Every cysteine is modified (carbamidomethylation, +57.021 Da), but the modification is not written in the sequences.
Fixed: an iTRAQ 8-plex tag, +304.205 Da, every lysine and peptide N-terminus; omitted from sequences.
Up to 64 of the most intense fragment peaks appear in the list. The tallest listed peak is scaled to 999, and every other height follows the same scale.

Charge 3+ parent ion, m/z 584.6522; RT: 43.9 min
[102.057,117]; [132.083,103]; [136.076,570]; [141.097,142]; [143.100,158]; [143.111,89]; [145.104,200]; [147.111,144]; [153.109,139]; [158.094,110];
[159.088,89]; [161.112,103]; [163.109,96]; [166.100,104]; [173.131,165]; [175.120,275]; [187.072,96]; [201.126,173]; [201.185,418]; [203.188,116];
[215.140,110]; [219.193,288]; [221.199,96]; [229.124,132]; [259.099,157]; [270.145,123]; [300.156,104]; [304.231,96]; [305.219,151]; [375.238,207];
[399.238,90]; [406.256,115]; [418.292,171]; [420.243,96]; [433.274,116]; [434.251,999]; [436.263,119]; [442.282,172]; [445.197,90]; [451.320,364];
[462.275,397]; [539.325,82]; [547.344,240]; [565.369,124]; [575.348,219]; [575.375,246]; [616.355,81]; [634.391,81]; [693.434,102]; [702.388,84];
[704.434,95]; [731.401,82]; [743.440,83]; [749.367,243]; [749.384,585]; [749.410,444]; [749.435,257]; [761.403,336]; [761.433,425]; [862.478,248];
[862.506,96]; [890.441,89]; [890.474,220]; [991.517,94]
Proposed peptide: EISDLEGELSSIR, very strong
Molecular formula: C67[13C]7H126N19[15N]O28
Calculated monoisotopic mass: 1750.9256 Da
Backbone bonds with an ion: 9 of 12
Stretches of unproven order: S3-D4, G7-E8, S11-I12
Assigned peaks:
mz,ion
158.094,y1-NH3
175.120,y1
300.156,internal LEG
375.238,y3
406.256,a1
434.251,b1
445.197,internal SDLE
462.275,y4
547.344,b2
575.348,y5
616.355,b3-H2O
731.401,b4-H2O
749.410,b4
761.403,y7
862.478,b5
890.474,y8
991.517,b6

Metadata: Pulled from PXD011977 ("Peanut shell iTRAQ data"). Derived from Arachis hypogaea. Experimental condition: run type: fraction series; material: shell; extract: high-pH reversed-phase peptide fraction; itraq channels: mixed treatment conditions. The enzyme used for digestion was trypsin. Acquired on TripleTOF 5600.